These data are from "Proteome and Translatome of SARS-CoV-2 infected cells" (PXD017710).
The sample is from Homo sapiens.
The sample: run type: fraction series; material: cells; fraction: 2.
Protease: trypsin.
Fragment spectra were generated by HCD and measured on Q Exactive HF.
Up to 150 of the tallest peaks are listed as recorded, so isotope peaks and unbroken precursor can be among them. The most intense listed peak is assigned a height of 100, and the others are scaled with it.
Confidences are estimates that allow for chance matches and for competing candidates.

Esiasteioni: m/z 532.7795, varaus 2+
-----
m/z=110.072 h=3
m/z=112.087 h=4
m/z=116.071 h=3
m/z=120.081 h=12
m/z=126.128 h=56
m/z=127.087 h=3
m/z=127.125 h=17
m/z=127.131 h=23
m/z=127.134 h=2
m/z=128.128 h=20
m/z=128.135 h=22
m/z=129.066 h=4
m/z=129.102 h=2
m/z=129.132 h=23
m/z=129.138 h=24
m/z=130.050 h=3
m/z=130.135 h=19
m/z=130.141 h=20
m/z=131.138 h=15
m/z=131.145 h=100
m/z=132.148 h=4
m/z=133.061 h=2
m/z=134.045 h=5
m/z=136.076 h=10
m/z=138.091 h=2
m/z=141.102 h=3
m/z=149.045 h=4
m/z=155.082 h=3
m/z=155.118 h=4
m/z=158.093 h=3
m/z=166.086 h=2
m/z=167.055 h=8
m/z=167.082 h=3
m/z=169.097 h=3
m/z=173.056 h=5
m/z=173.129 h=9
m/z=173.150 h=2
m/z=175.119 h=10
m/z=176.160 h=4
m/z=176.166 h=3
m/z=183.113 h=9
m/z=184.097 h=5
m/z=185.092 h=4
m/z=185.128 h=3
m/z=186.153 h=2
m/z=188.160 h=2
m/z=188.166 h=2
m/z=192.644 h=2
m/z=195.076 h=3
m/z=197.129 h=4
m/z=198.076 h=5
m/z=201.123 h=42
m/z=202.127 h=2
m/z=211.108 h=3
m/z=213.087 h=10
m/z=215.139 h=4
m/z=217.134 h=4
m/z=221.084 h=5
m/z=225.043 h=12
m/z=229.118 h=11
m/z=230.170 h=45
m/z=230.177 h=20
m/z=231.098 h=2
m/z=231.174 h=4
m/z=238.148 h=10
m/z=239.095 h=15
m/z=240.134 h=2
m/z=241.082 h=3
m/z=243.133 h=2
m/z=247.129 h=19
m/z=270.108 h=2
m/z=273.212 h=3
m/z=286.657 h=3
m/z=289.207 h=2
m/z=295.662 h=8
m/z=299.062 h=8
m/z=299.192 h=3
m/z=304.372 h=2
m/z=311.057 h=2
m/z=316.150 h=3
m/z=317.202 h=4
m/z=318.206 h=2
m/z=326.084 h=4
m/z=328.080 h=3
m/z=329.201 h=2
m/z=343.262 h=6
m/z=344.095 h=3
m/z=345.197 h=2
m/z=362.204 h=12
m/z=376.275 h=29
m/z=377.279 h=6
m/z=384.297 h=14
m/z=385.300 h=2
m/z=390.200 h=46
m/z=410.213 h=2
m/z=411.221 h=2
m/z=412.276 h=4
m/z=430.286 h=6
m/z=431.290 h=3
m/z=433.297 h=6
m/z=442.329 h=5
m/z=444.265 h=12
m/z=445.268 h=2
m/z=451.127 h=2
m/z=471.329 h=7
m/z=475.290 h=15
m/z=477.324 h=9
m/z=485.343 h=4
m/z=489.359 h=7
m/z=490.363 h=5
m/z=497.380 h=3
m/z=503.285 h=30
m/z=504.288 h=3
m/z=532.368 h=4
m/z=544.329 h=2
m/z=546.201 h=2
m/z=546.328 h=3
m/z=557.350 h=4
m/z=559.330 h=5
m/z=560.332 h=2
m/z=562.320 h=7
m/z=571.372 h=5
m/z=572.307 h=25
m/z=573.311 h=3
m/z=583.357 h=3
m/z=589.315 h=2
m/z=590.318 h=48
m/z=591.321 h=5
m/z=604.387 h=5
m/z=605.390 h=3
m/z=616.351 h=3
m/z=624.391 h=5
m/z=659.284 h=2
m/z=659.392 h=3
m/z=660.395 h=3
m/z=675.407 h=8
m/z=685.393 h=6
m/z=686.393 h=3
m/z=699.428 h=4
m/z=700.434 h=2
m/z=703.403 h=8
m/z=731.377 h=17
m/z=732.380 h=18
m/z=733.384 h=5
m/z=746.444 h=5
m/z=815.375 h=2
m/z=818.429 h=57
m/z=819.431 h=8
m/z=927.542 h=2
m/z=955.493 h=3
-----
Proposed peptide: [TMT6plex]-C[Carbamidomethyl]ISIDLD [good]
Formula: C42[13C]4H78N9[15N]O16S
Calculated monoisotopic mass: 1063.5423 Da
Precursor mass error: +2.1 ppm
Intensity explained: 54%
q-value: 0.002
Species: Homo sapiens
Fragment ions: tag reporter 126.128, tag reporter 127.125, tag reporter 127.131, tag reporter 127.134, tag reporter 128.128, tag reporter 128.135, tag reporter 129.132, tag reporter 129.138, tag reporter 130.135, tag reporter 130.141, tag reporter 131.138, tag reporter 131.145, tag reporter+i 132.148, y(1) 134.045, y(2)-H2O 229.118, intact tag 230.170, intact tag+i 231.174, y(2) 247.129, internal-SID 316.150, a(1) 362.204, b(1) 390.200, a(2) 475.290, b(2) 503.285, b(2)+i 504.288, a(3) 562.320, b(3)-H2O 572.307, b(3)-H2O+i 573.311, b(3) 590.318, b(3)+i 591.321, a(4) 675.407, b(4)-H2O 685.393, b(4)-H2O+i 686.393, b(4) 703.403, b(5) 818.429, b(5)+i 819.431